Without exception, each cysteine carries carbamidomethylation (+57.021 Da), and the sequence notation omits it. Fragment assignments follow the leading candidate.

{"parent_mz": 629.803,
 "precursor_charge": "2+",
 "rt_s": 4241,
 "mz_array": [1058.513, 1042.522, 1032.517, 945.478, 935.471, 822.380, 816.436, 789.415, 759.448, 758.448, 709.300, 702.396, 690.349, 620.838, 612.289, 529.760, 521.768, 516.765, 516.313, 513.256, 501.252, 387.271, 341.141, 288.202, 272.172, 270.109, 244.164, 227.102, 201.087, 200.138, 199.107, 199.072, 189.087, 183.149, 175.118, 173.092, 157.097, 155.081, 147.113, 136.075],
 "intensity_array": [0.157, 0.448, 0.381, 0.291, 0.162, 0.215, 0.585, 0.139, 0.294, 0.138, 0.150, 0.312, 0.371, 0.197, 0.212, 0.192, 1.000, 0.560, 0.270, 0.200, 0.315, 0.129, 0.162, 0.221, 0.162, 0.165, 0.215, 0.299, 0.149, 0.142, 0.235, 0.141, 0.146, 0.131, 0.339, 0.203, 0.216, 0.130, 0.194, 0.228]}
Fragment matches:
m/z 147.113: y1 +K
m/z 244.164: y2 +P
m/z 690.349: y6
m/z 789.415: y7 +V
m/z 501.252: y9++ +PD
m/z 1058.513: y10 +G
m/z 529.760: y10++
m/z 201.087: b2 +AE
m/z 173.092: a2
Peptide call: AEGPDVAM(+15.99)DLPK
Chance of being right: 90%
Modified residues: oxidation on M8 | Molecular formula: C53H87N13O20S | Share of listed intensity explained: 19% | Cleavages seen: 6 of 11 | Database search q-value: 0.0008 | Observed mass: 1257.591 Da | Order not shown by the fragments: A1-E2, P4-D5, A7-L10

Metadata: The sample was prepared from Cricetulus griseus. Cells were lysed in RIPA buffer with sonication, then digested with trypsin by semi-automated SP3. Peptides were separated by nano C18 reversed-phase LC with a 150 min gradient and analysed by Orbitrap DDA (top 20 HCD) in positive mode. Proteolysis: trypsin. Which instrument and fragmentation? Orbitrap Eclipse and HCD.